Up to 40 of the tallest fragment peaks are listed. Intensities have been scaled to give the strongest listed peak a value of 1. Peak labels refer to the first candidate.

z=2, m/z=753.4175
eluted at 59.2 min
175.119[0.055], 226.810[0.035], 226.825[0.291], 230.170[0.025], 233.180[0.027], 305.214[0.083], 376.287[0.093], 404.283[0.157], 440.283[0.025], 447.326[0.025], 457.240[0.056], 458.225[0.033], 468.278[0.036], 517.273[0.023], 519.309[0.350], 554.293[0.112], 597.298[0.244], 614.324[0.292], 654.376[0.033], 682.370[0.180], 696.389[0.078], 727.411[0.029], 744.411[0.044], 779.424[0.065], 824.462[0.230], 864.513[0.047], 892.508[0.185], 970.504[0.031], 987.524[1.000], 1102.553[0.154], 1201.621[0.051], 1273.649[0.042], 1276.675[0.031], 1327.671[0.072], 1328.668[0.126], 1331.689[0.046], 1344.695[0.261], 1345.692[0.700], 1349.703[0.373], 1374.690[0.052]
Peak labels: [(175.119, "y1"), (517.273, "y5"), (614.324, "y6"), (727.411, "y7"), (824.462, "y8"), (987.524, "y9"), (1102.553, "y10"), (404.283, "b1"), (519.309, "b2"), (682.370, "b3"), (779.424, "b4"), (892.508, "b5"), (597.298, "y6-NH3"), (970.504, "y9-NH3"), (376.287, "a1"), (654.376, "a3"), (864.513, "a5"), (744.411, "prec-H2O++"), (305.214, "intact tag")]
Peptide candidates: {"(tmtpro)-VDYPLPPTGSR": "99%"}
Modifications: a TMTpro tag on the N-terminus
Bond coverage: 7 of 10
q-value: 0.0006
Peptide ends: one end was not made by the enzyme
Order not fixed by the main ion series: P7-S10

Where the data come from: The peptides result from digestion with trypsin. Data acquired on Orbitrap Fusion Lumos.